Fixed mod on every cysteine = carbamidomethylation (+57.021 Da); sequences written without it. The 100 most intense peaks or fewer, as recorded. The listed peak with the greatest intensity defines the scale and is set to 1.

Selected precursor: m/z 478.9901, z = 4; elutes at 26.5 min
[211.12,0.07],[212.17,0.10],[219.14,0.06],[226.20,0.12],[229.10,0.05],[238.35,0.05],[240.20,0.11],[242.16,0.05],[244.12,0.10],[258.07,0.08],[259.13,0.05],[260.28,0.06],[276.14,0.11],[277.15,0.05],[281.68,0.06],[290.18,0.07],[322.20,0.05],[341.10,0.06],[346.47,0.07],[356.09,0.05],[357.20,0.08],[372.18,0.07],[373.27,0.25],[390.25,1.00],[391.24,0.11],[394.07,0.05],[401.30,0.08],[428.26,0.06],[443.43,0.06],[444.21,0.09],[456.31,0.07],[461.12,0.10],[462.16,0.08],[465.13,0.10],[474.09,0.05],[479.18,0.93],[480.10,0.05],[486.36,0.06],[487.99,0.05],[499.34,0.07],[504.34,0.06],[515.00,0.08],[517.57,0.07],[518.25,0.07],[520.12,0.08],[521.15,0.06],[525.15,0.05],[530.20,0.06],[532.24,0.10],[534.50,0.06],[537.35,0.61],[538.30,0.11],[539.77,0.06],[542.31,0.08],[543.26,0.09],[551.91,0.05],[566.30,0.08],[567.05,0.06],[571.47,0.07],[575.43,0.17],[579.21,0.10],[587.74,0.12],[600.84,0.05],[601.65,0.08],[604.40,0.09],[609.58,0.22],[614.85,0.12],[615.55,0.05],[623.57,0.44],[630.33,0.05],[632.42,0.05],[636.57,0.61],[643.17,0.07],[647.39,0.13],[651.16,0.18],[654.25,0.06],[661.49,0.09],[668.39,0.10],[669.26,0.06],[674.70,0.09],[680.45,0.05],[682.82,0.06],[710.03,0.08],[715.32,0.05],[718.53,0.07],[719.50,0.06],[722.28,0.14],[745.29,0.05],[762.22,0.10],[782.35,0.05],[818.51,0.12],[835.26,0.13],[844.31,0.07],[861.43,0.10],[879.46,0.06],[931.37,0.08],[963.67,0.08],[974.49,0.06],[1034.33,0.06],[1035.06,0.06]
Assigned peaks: y2 = 276.14; y3 = 390.25; y4 = 537.35; y5 = 668.39; y6 = 782.35; y7 = 879.46; b3 = 444.21; b5 = 722.28; b6 = 835.26; b10^2+ = 623.57; b12^2+ = 762.22; y3-NH3 = 373.27; b2-H2O = 240.20; y3 M+1 = 391.24; y4 M+1 = 538.30; y5 M+1 = 669.26
Best candidate: KEWYDIKAPNMFNTR, firm
Elemental formula: C87H129N23O24S
Organism: Caenorhabditis elegans

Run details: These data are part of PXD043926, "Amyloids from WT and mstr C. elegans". Biological source: Caenorhabditis elegans. The study profiles the amyloid proteome of Caenorhabditis elegans, comparing wild-type (N2) worms with an mstr strain. Amyloids were enriched from young adult worms and analysed by bottom-up proteomics. Sample conditions: strain: N2; genotype: wild type; material: whole worms; time: young adult; extract: amyloid enrichment (water-recovered, NaCl-precipitated insoluble fraction). The proteins had been digested by trypsin. Spectra from Orbitrap Fusion Lumos, fragmentation method HCD. MS2 resolution: low (0.5 m/z tolerance).